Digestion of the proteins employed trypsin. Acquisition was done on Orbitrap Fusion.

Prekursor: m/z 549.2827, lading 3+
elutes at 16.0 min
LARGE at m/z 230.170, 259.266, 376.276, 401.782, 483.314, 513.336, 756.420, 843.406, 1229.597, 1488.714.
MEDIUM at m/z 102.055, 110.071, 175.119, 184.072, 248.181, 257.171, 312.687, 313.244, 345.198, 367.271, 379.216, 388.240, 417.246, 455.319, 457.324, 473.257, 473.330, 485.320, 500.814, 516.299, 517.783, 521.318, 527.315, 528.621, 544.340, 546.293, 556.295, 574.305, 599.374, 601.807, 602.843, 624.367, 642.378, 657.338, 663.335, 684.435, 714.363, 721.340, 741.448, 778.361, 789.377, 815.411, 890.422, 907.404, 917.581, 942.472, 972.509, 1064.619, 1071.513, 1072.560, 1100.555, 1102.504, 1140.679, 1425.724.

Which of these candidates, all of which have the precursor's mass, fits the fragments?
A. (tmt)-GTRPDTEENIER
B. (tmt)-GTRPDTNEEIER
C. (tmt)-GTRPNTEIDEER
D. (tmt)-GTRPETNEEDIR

Answer: B
Matched b and y ions: 9 for A, 11 for B, 4 for C and 4 for D.

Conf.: confident, 99%
Labelled peaks: cleaved tag 230.17, b5 756.42, b9 1229.60, y1 175.12, y7 890.42, b3-17 527.32, y9 1102.50, a8 1072.56, b4-17^2 312.69, b8 1100.56, b4-17 624.37, b2 388.24, y3 417.25, Imm-E 102.06, b10-17^2 663.34, b3 544.34, y4 546.29, y6 789.38
Looks chimeric with: (tmt)-DQTM(ox)GEVEHK(tmt), 3+, precursor 549.95. Ions: y1 376.28, b2 473.26, y2 513.34, b3 574.31, y3 642.38, b4 721.34, y4 741.45, b5 778.36, b6 907.40